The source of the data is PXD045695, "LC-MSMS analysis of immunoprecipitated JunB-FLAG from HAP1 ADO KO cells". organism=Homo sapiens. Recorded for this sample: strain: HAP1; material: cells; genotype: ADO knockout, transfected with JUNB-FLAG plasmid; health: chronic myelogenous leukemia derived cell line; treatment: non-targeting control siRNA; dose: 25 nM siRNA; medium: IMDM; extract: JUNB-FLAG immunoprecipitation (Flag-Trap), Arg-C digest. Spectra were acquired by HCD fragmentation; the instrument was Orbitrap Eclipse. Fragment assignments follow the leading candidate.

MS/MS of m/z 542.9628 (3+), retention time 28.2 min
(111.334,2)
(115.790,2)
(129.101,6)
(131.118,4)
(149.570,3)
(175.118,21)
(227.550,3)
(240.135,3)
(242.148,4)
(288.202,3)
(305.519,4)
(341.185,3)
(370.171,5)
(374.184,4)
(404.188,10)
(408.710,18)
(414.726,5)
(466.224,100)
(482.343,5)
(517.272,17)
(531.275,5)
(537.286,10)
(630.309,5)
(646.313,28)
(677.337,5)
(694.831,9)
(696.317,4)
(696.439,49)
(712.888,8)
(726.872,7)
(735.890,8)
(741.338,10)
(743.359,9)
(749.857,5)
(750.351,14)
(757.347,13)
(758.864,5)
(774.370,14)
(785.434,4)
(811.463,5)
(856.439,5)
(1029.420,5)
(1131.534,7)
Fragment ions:
* 175.118 = y1 +R
* 408.710 = y6(2+)
* 466.224 = y7(2+) +D
* 735.890 = y12(2+)
* 482.343 = b4
* 696.439 = b6 +VD
* 811.463 = b7 +D
* 537.286 = precursor-NH3(3+)
Rank 1: RIVLVDDREC[Carbamidomethyl]PVR (confident)
Chemical formula: C68H119N23O21S
Calculated monoisotopic mass: 1625.8672 Da
Precursor mass error: -0.4 ppm
Order not fixed by the main ion series: I2-L4, V5-D6, R8-V12
Apparently also in the isolation window: LQEKEDLQELNDR, 3+, precursor 543.94. Ions: b2 242.148, y3 404.188, y4 517.272, y5 646.313, b6 743.359, y6 774.370, b7 856.439